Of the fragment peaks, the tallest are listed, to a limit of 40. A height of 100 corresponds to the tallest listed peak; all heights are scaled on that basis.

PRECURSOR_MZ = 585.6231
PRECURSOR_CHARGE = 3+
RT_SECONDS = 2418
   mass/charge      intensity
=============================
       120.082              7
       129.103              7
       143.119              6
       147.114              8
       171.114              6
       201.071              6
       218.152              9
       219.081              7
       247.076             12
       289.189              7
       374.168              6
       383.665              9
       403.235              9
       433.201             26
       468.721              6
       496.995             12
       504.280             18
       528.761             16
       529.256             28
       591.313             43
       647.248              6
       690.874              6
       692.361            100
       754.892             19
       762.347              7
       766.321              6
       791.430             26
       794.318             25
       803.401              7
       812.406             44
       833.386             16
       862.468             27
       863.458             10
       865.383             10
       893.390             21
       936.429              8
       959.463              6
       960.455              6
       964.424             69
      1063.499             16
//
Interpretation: MDEN(+0.98)RFVAVTSTNAAK (0.99)
Elemental formula: C73H119N21O27S
Calculated monoisotopic mass: 1753.8305 Da
Precursor mass error: +9.7 ppm
From protein: Dihydropyrimidinase (DPYS, Q14117)
Location: 369-384
Organism: Homo sapiens
Measured neutral mass: 1753.847 Da
Peak labels: y1 147.114, y2 218.152, y3 289.189, y4 403.235, y5 504.280, y6 591.313, y7 692.361, y8 791.430, y9 862.468, y14++ 754.892, y15++ 812.406, b2 247.076, b5 647.248, b6 794.318, b7 893.390, b8 964.424, b9 1063.499, y1-H2O 129.103, y15-H2O++ 803.401, a2 219.081, a6 766.321, a8 936.429, internal VA-CO 143.119, internal VA 171.114, internal STNA 374.168, imm. F 120.082

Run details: Species: Homo sapiens. The enzyme used for digestion was trypsin. Acquired with HCD fragmentation.